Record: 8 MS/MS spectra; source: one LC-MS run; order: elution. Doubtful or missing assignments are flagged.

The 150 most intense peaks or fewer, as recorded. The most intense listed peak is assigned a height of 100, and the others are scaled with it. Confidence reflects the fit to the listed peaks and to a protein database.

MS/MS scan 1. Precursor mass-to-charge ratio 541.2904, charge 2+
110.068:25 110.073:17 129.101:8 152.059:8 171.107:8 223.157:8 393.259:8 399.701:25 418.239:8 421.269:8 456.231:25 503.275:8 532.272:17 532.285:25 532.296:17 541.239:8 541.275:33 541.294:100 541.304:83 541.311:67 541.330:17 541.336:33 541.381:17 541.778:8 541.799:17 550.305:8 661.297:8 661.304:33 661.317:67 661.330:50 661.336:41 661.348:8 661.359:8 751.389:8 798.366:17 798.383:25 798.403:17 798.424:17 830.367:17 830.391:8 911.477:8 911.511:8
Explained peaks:
418.24: y4+
532.29: y5+ +N
661.33: y6+ +E
798.38: y7+ +H
399.70: y7++
911.48: y8+ +L
456.23: y8++
550.31: b5+
541.29: parent++
110.07: imm(H)
Likeliest peptide: GILHENTAAR
Estimated confidence: 99%
Mods: none
Theoretical neutral mass: 1080.5676 Da
Precursor error: -1.3 ppm
Matched intensity: 31%
Taxon: Chlamydomonas reinhardtii
Order taken from the database: G1-I2, T7-R10

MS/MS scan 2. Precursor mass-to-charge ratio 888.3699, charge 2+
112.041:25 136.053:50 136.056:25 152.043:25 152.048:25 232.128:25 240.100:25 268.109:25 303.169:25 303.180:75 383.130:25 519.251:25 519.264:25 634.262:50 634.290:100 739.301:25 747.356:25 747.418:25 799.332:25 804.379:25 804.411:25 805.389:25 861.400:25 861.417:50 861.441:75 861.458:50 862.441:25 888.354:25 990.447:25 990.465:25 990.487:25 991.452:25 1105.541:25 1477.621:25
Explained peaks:
303.18: y3+ +AGR
519.25: y5+ +TD
634.29: y6+ +D
747.36: y7+ +L
804.38: y8+ +G
861.40: y9+ +G
990.45: y10+ +E
1477.62: y15-H3PO4+
739.30: y15-H3PO4++
888.35: parent++
805.39: y8+ iso1
991.45: y10+ iso1
Likeliest peptide: VTSTS[+79.9663]DDEGGLDTDAGR
Estimated confidence: 55%
Next best: VTST[+79.9663]SDDEGGLDTDAGR (confidence 30%); VTS[+79.9663]TSDDEGGLDTDAGR (confidence 10%)
Localization is not certain.
Taxon: Chlamydomonas reinhardtii

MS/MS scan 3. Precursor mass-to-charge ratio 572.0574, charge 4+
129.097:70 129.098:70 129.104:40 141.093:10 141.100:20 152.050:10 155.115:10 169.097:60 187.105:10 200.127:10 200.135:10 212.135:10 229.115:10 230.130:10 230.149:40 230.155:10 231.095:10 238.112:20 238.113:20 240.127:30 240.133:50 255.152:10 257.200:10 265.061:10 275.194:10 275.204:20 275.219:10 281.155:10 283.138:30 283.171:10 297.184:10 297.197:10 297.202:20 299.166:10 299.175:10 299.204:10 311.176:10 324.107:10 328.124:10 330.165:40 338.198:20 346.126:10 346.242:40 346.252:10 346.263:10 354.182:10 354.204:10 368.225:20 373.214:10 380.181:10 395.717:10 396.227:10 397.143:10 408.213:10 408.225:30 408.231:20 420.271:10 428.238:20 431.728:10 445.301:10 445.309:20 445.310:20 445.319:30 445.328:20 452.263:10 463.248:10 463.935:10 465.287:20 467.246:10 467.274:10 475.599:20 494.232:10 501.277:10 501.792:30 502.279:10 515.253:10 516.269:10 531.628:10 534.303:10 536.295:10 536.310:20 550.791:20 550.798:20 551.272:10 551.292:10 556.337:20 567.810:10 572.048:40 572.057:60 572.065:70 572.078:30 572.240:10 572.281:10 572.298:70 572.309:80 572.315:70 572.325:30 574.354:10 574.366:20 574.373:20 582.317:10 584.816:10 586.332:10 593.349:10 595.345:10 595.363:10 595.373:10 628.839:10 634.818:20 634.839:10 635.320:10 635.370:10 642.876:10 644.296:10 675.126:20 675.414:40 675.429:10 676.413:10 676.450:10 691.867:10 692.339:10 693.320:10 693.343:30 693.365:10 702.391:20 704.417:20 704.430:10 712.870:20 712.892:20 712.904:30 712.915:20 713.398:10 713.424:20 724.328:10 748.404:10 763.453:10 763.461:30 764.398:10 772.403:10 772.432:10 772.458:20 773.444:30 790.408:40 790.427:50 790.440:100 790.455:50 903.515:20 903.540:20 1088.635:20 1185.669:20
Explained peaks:
275.20: y2+ +KK
346.24: y3+ +A
445.31: y4+ +V
574.37: y5+ +E
675.41: y6+ +T
790.43: y7+ +D
395.72: y7++
903.52: y8+ +L
452.26: y8++
1185.67: y11+ +PAN
628.84: y12++ +A
712.89: y14++ +PA
475.60: y14+++
748.40: y15++ +A
531.63: y16+++ +P
230.15: b2+ +TK
397.14: b3+ +S[+79.9663]
693.34: b6+ +PAK
515.25: b10++
634.82: b13++ +APA
556.34: y5-H2O+
772.43: y7-H2O+
536.30: y10-NH3++
584.82: y11-NH3++
299.18: b3-H3PO4+
396.23: b4-H3PO4+
595.36: b6-H3PO4+
763.46: b8-H3PO4+
501.79: b11-H3PO4++
572.05: parent++++
240.13: int. APA
283.14: int. PAN
330.17: int. LDT
346.13: int. DTE
408.23: int. PAPAA
635.32: b13++ iso1
676.41: y6+ iso1
713.40: y14++ iso1
Likeliest peptide: TKS[+79.9663]PAKPAPAAPANLDTEVAKK
Estimated confidence: 95%
Mods: phosphorylation on S3
Theoretical neutral mass: 2284.1828 Da
Precursor error: +7.7 ppm
Matched intensity: 27%
Taxon: Chlamydomonas reinhardtii
Order taken from the database: T1-K2, P4-K6, P9-A10, P12-A13

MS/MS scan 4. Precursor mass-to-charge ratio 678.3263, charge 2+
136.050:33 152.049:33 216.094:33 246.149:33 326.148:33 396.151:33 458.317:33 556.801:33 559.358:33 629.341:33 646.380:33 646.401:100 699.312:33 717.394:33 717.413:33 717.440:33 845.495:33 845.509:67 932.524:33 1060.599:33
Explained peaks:
458.32: y4+
559.36: y5+ +T
646.38: y6+ +S
717.41: y7+ +A
845.50: y8+ +Q
932.52: y9+ +S
1060.60: y10+ +Q
326.15: b4-H3PO4+
699.31: b8-H3PO4+
629.34: parent-H3PO4++
Likeliest peptide: AGS[+79.9663]QSQASTLVAR
Estimated confidence: 85%
Next best: AGSQS[+79.9663]QASTLVAR (confidence 15%)
Localization is not certain.
Mods: phosphorylation on S3
Theoretical neutral mass: 1354.6242 Da
Precursor error: +10.2 ppm
Matched intensity: 43%
Order taken from the database: A1-S3, L10-R13

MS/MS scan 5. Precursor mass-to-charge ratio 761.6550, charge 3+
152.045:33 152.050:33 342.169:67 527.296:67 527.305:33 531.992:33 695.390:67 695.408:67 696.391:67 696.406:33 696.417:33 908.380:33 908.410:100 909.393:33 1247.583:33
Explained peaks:
527.30: y5+
695.39: y7+ +PA
908.38: b8+
Likeliest peptide: HVAS[+79.9663]TNFAPS[+79.9663]GDDEPAPAPSR
Estimated confidence: 30%
Next best: HVAST[+79.9663]NFAPS[+79.9663]GDDEPAPAPSR (confidence 25%); HVAS[+79.9663]T[+79.9663]NFAPSGDDEPAPAPSR (confidence 5%)
Localization is not certain.

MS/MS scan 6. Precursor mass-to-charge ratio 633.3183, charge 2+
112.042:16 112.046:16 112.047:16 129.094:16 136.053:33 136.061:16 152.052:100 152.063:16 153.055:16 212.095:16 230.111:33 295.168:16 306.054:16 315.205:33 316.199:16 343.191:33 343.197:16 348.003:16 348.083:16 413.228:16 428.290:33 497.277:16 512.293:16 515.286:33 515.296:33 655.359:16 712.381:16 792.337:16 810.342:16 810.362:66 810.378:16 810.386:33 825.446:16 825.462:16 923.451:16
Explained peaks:
515.30: y5+
810.34: y8+ +GGT[+79.9663]
923.45: y9+ +L
230.11: b3+ +ASA
343.20: b4+ +I
497.28: y5-H2O+
655.36: y7-H3PO4+
712.38: y8-H3PO4+
792.34: y8-H2O+
825.46: y9-H3PO4+
413.23: y9-H3PO4++
Likeliest peptide: ASAILGGT[+79.9663]PGSVR
Estimated confidence: 80%
Next best: ASAILGGTPGS[+79.9663]VR (confidence 10%)
Localization is not certain.
Taxon: Chlamydomonas reinhardtii

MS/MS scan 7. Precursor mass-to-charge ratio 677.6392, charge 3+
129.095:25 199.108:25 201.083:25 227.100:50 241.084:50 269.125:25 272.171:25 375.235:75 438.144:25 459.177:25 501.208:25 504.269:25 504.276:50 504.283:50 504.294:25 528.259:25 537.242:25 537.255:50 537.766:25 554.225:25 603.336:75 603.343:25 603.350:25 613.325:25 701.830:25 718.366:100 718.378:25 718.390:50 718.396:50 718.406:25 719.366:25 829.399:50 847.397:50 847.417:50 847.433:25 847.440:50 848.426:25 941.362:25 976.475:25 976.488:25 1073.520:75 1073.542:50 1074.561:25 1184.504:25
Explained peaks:
375.24: y3+ +SLR
504.28: y4+ +E
603.34: y5+ +V
718.38: y6+ +D
847.42: y7+ +E
976.48: y8+ +E
1073.52: y9+ +P
537.26: y9++
829.40: y7-H2O+
528.26: y9-H2O++
554.23: b7-NH3+
941.36: b10-NH3+
848.43: y7+ iso1
Likeliest peptide: GAADGQAEEEPEEDVESLR
Estimated confidence: 90%
Mods: none
Theoretical neutral mass: 2029.8712 Da
Precursor error: +12.1 ppm
Matched intensity: 32%
Taxon: Chlamydomonas reinhardtii
Order taken from the database: G1-E10, S17-R19

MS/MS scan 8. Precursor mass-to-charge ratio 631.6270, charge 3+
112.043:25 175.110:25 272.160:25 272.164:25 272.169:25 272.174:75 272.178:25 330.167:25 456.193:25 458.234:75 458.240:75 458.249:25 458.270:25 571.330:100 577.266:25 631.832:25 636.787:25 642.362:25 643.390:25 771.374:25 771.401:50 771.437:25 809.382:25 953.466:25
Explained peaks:
272.17: y2+ +PR
458.23: y4+ +GE
571.33: y5+ +L
642.36: y6+ +A
771.40: y7+ +E
330.17: b3+ +SEL
809.38: b10-H3PO4+
Likeliest peptide: SELGS[+79.9663]PGAGASGAEALGEPR
Estimated confidence: 65%
Next best: SELGSPGAGAS[+79.9663]GAEALGEPR (confidence 20%); S[+79.9663]ELGSPGAGASGAEALGEPR (confidence 5%)
Localization is not certain.

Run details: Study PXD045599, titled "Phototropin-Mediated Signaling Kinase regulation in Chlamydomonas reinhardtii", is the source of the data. Sampled organism(s): Chlamydomonas reinhardtii. Phosphoproteomics of Chlamydomonas reinhardtii wild type and phototropin mutant cells to find kinases in the phototropin signaling pathway. Cells were dark acclimated and then exposed to blue light. Digested with trypsin. Mass spectrometer used: TripleTOF 5600.